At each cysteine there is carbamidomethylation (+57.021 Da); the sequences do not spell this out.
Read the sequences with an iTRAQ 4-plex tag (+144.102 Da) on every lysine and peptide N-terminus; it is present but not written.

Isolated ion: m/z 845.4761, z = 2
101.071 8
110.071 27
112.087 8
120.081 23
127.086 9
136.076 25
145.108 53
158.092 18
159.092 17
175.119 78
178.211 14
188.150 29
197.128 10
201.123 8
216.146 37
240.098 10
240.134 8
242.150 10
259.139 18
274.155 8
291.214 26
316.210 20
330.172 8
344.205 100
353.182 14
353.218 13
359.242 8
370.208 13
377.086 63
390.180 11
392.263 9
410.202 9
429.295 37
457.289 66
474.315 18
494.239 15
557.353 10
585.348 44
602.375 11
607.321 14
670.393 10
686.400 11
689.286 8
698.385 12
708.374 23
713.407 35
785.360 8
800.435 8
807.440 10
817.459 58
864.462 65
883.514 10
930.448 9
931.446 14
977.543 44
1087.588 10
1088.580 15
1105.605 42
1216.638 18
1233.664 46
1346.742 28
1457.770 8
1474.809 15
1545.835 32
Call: AQLQQLGVTLSMTR [0.99]
Precursor mass error: +0.7 ppm | Backbone bonds with an ion: 11 of 13 | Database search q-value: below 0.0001 | Protein's organism: Mus musculus | Order not fixed by the main ion series: S11-T13
Explained peaks: b2 (344.205), y1 (175.119), b3 (457.289), y8 (864.462), tag ion (145.108), y11 (1233.664), y9 (977.543), b4 (585.348), y10 (1105.605), b1 (216.146), a3 (429.295), b5 (713.407), a1 (188.150), y12 (1346.742), y6 (708.374), a2 (316.210), y2-NH3 (259.139), y1-NH3 (158.092), y11-NH3 (1216.638), y10-NH3 (1088.580), y4 (494.239), y13 (1474.809), y5 (607.321), internal QLQ (370.208), y3-NH3 (390.180), b7 (883.514), internal QL (242.150), y10-H2O (1087.588), a4 (557.353), y7 (807.440), imm. Q (101.071), internal VT (201.123), y13-NH3 (1457.770), imm. R-NH3 (112.087)

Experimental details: Species sampled: Mus musculus. Conditions of this sample: material: sperm; itraq mix: Cmtm4 knockout and wild type. The proteins underwent trypsin digestion. Note that the instrument was Q Exactive.